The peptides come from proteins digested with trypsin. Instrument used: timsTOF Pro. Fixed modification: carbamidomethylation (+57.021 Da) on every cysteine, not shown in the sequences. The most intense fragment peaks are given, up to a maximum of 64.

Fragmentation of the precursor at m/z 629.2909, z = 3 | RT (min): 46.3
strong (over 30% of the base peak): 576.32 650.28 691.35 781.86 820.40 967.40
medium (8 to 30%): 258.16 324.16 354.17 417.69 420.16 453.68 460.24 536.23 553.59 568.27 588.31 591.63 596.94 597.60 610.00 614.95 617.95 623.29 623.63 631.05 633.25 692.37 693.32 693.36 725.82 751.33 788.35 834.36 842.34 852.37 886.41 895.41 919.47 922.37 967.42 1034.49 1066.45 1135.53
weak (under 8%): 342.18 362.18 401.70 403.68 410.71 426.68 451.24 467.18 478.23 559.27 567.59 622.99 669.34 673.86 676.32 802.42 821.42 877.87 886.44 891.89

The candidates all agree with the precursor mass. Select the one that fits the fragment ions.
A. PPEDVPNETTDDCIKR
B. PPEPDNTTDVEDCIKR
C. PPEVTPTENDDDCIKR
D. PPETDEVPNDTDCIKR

B
b and y ions matched to peaks: 4 for A, 17 for B, 4 for C and 4 for D.

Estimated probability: 99%
Annotated peaks:
324.16 b3
401.70 y6-H2O(2+)
410.71 y6(2+)
460.24 y7(2+)
536.23 b5
559.27 y9-H2O(2+)
568.27 y9(2+)
576.32 y4
596.94 y15(3+)
623.29 p-H2O(3+)
623.63 p-NH3(3+)
633.25 b6-NH3
650.28 b6
691.35 y5
751.33 b7
781.86 y13(2+)
820.40 y6
834.36 b8-H2O
852.37 b8
886.41 y15-NH3(2+)
919.47 y7
967.40 b9
1034.49 y8
1066.45 b10
1135.53 y9